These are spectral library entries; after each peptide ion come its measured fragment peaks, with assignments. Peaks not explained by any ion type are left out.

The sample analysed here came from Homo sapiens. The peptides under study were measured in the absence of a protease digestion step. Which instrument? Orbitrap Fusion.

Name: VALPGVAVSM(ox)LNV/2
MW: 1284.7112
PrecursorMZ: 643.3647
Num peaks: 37
143.118 96 a2
155.082 97 int. PG
171.113 296 b2
215.103 58 y2-NH3
228.134 50 int. LN
232.130 96 y2
235.075 86 int. SM(ox)
254.150 145 int. PGV
282.181 29 int. ALP
284.197 291 b3
325.188 259 int. PGVA
345.213 40 y3
348.159 42 int. SM(ox)L
424.256 228 int. PGVAV
438.272 56 b5
462.202 51 int. SM(ox)LN
509.347 35 a6
511.291 25 int. PGVAVS
537.340 454 b6
561.272 37 y5-H2O
562.255 26 y5-NH3
579.281 311 y5
608.377 188 b7
634.853 35 precursor-NH3++
678.349 112 y6
707.445 365 b8
732.364 32 y7-NH3
749.386 465 y7
794.474 29 b9
848.458 33 y8
938.532 50 y10-CH4SO
941.514 112 b10
985.503 48 y10-NH3
1002.528 999 y10
1054.594 203 b11
1168.638 146 b12
1169.623 133 y12-NH3
How sure: 0.99

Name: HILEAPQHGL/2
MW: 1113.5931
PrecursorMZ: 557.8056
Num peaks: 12
86.097 50 imm(L/I)
110.072 82 imm(H)
223.156 46 a2
251.151 37 b2
326.183 24 y3
551.296 20 y5
564.316 16 b5
622.330 10 y6
789.421 13 b7
864.457 50 y8
977.541 13 y9
1114.604 999 precursor
How sure: 0.99